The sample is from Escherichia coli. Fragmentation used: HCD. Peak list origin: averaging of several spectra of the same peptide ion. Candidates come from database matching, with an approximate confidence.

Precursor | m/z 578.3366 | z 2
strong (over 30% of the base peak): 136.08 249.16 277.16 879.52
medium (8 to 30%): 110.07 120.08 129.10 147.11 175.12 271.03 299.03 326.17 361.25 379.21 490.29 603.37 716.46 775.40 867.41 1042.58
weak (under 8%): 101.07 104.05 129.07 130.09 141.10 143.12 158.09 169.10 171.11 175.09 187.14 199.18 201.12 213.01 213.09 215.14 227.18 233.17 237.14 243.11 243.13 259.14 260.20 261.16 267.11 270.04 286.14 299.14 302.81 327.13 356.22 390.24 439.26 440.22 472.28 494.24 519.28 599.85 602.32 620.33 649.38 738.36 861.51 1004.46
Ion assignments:
129.10  y1-H2O
130.09  y1-NH3
136.08  immonium Y
147.11  y1
187.14  int(TL-CO)
199.18  int(IL-CO)
215.14  int(TL)
227.18  int(IL)
237.14  y4-NH3^2+
243.13  int(LE)
249.16  a2
259.14  b2-H2O
260.20  y2
277.16  b2
299.14  int(YY-CO)
327.13  int(YY)
356.22  int(ILE)
361.25  y3
390.24  int(YIL)
440.22  b3
472.28  y4-H2O
490.29  y4
519.28  int(YILE)
603.37  y5
716.46  y6
861.51  y7-H2O
879.52  y7
1042.58  y8
Putative peptide: IYYILETLK (0.99)
Modified residues: none | Explained intensity: 69% | Order not shown by the fragments: none